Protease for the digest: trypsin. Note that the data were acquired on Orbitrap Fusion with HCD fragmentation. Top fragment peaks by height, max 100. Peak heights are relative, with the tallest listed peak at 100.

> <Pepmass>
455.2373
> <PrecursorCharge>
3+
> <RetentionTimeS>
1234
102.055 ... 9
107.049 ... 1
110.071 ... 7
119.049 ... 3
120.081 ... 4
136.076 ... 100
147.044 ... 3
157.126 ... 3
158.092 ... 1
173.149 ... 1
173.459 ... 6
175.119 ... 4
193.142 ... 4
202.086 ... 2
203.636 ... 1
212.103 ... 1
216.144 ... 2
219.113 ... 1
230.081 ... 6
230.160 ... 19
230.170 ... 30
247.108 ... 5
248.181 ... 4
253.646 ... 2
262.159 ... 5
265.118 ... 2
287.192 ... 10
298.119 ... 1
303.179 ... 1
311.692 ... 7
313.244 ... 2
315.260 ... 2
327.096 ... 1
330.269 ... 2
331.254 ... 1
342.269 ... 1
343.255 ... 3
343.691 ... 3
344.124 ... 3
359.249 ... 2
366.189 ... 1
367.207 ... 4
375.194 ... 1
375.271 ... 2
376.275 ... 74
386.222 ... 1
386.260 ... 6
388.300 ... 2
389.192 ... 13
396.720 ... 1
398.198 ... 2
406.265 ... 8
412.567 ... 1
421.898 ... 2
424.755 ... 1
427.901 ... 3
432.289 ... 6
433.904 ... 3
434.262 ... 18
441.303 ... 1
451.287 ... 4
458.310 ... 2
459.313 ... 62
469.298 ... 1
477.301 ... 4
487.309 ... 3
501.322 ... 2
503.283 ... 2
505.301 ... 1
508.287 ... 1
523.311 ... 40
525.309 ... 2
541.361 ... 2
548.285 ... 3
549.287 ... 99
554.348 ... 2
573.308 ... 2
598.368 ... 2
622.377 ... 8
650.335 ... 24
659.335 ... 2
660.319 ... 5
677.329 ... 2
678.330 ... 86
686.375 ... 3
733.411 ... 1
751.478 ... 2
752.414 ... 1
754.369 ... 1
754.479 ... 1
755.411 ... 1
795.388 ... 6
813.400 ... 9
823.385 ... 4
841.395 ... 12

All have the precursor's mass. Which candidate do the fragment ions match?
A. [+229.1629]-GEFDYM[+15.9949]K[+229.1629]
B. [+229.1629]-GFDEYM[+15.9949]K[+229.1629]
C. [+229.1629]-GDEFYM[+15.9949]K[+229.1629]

[+229.1629]-GFDEYM[+15.9949]K[+229.1629], listed as B.

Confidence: 99%
Peak labels: E immonium = 102.055; F immonium = 120.081; Y immonium = 136.076; y_2-CH4SO++ = 230.160; tag ion = 230.170; y_2-NH3++ = 253.646; y_2++ = 262.159; b_1+ = 287.192; y_3-CH4SO++ = 311.692; y_3++ = 343.691; y_1-NH3+ = 359.249; y_1+ = 376.275; a_2+ = 406.265; precursor-CH4SO+++ = 433.904; b_2+ = 434.262; y_2-CH4SO+ = 459.313; y_2-H2O+ = 505.301; y_2+ = 523.311; b_3+ = 549.287; y_3-CH4SO+ = 622.377; a_4+ = 650.335; b_4-H2O+ = 660.319; b_4+ = 678.330; y_3+ = 686.375; a_5+ = 813.400; b_5-H2O+ = 823.385; b_5+ = 841.395